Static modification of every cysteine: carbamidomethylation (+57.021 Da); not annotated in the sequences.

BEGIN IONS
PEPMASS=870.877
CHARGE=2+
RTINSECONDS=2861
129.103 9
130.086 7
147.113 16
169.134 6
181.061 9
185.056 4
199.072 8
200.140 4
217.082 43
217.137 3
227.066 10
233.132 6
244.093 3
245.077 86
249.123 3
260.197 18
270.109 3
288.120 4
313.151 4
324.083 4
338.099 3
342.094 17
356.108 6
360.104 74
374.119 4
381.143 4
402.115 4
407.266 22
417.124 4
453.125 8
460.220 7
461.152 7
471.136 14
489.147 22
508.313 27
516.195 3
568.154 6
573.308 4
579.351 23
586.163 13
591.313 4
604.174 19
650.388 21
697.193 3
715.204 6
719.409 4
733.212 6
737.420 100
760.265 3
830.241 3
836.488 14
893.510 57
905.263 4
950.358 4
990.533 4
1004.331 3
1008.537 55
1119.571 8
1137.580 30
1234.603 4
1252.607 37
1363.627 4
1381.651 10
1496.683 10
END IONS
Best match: DEDEDEDGVSAATFLK (99%)
Molecular formula: C72H109N17O33 | Matched intensity: 88% | Bond coverage: 14 of 15
Peaks accounted for: 129.103 = y1-H2O, 130.086 = y1-NH3, 147.113 = y1, 217.082 = a2, 227.066 = b2-H2O, 245.077 = b2, 249.123 = TF internal, 260.197 = y2, 342.094 = b3-H2O, 356.108 = EDE-H2O internal, 360.104 = b3, 374.119 = EDE internal, 407.266 = y3, 417.124 = DEDG internal, 461.152 = a4, 471.136 = b4-H2O, 489.147 = b4, 508.313 = y4, 579.351 = y5, 586.163 = b5-H2O, 604.174 = b5, 650.388 = y6, 715.204 = b6-H2O, 719.409 = y7-H2O, 733.212 = b6, 737.420 = y7, 830.241 = b7-H2O, 836.488 = y8, 893.510 = y9, 905.263 = b8, 990.533 = y10-H2O, 1004.331 = b9, 1008.537 = y10, 1119.571 = y11-H2O, 1137.580 = y11, 1234.603 = y12-H2O, 1252.607 = y12, 1363.627 = y13-H2O, 1381.651 = y13, 1496.683 = y14

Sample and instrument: The analysed material came from Homo sapiens. The spectra were recorded with HCD fragmentation.